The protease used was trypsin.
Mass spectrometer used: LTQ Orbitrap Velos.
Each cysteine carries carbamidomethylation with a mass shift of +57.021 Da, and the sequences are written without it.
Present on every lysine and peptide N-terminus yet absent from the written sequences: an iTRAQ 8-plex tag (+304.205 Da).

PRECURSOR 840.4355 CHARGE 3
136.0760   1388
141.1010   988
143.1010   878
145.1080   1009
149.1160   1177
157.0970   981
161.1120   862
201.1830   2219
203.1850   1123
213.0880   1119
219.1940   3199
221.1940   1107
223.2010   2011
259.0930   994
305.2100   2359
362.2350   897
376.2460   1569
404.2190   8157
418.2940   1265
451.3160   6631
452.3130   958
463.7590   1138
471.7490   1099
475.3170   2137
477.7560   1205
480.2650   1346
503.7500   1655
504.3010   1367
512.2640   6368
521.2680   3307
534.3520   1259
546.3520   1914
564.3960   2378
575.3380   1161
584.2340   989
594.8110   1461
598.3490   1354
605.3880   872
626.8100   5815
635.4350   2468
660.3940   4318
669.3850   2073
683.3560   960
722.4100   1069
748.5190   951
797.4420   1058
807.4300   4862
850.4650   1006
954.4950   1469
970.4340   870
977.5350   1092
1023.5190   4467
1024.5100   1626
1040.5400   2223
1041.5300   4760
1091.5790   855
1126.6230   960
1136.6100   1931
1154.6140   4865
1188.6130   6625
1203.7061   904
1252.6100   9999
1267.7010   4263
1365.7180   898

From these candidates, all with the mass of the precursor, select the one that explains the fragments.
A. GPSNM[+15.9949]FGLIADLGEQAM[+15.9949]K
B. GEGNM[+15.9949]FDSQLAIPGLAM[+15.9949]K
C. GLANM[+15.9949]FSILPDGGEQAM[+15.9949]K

C
Matched b and y ions stand at 5 for A, 4 for B and 17 for C.

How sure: near certain
Peak assignments: y1+ at 451.3160, y2+ at 598.3490, y3+ at 669.3850, y4+ at 797.4420, y7+ at 1040.5400, y9+ at 1252.6100, y9++ at 626.8100, y10++ at 683.3560, b1+ at 362.2350, b2+ at 475.3170, b3+ at 546.3520, b4+ at 660.3940, b5+ at 807.4300, b6+ at 954.4950, b7+ at 1041.5300, b8+ at 1154.6140, b9+ at 1267.7010, y2-CH4SO+ at 534.3520, y3-CH4SO+ at 605.3880, y7-NH3++ at 512.2640, y9-CH4SO+ at 1188.6130, y9-CH4SO++ at 594.8110, b7-CH4SO+ at 977.5350, b7-H2O+ at 1023.5190, b7-NH3+ at 1024.5100, b8-H2O+ at 1136.6100, b9-CH4SO+ at 1203.7061, a8+ at 1126.6230, internal PD at 213.0880, cleaved tag at 305.2100